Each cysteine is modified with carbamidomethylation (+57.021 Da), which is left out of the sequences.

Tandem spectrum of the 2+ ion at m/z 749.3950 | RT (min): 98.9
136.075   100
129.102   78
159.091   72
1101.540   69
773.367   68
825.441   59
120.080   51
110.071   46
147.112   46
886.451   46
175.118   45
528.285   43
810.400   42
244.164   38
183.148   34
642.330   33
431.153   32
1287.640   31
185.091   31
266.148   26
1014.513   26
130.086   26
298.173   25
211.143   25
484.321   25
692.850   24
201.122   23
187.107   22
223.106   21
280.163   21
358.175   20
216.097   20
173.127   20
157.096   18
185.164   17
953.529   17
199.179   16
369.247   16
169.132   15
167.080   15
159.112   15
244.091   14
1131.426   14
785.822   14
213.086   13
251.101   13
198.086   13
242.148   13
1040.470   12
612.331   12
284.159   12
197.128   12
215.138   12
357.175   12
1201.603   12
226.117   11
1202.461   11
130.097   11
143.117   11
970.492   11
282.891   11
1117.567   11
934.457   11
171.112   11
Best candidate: LPSVSQLMNPQQR
Confidence: secure
Formula: C63H108N20O20S | Calculated monoisotopic mass: 1496.7769 Da | Explained intensity: 33% | Cleavages seen: 10 of 12 | Species: Sparus aurata | Observed mass: 1496.775 Da | Residues whose order the peaks leave open: P10-Q12
Assigned peaks: 175.118 (y1), 183.148 (a2), 211.143 (b2), 266.148 (internal PSV-H2O), 280.163 (b3-H2O), 284.159 (internal PSV), 298.173 (b3), 528.285 (y4), 612.331 (b6), 642.330 (y5), 692.850 (y12++), 773.367 (y6), 886.451 (y7), 970.492 (b9), 1014.513 (y8), 1101.540 (y9), 1287.640 (y11)

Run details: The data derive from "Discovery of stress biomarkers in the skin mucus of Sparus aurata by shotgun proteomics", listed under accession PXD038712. The sample was taken from Sparus aurata. Recorded for this sample: material: skin mucus; treatment: repeated net-handling. Enzyme used for proteolysis: trypsin. MS instrument: Q Exactive.